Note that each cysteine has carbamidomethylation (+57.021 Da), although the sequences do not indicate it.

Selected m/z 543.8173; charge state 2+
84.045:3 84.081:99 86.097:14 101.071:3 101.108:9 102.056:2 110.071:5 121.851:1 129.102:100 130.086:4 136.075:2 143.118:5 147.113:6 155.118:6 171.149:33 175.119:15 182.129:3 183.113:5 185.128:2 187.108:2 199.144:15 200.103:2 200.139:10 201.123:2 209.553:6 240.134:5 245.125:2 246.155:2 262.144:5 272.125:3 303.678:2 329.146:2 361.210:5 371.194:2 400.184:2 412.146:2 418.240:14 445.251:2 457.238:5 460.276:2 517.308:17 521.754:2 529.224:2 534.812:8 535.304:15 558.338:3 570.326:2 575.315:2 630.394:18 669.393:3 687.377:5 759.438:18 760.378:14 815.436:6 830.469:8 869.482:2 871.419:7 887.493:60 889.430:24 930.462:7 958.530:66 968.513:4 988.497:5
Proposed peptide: KAGAEIVGVSR 99%
Modifications: none
Molecular formula: C46H83N15O15
Bond coverage: 8 of 10
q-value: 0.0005
Fragment assignments:
84.08 Imm-K-17
958.53 y10
887.49 y9
759.44 y7
630.39 y6
517.31 y5
535.30 prec-17(2+)
175.12 y1
86.10 Imm-L/I
418.24 y4
200.14 b2
101.11 a1
830.47 y8
534.81 prec-18(2+)
457.24 b5
183.11 b2-17
240.13 b3-17
669.39 b7
84.05 Imm-E-18
182.13 b2-18
869.48 y9-18
102.06 Imm-E
570.33 b6
329.15 internal AGAE
245.13 y2-17
187.11 internal VS
371.19 internal GAEI
200.10 internal AGA
Probable second peptide in the scan: VVEGQDVVDK (2+, m/z 544.29): y1 147.11, b2 199.14, y3 361.21, y4 460.28, y7 760.38, y8 889.43, y9 988.50

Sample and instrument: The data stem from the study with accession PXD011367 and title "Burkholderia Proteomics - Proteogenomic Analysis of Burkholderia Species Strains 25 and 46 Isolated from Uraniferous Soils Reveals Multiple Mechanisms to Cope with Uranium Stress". Derived from Burkholderia sp. H5.7(2011). The sample: strain: SRS-46; genome: SAMN08567954; material: cells; treatment: uranyl nitrate; dose: 1000 µM uranium; time: 1 day; medium: 4 M medium with 0.04% yeast extract. The digest was prepared with trypsin. Measurements were performed with Q Exactive as the instrument.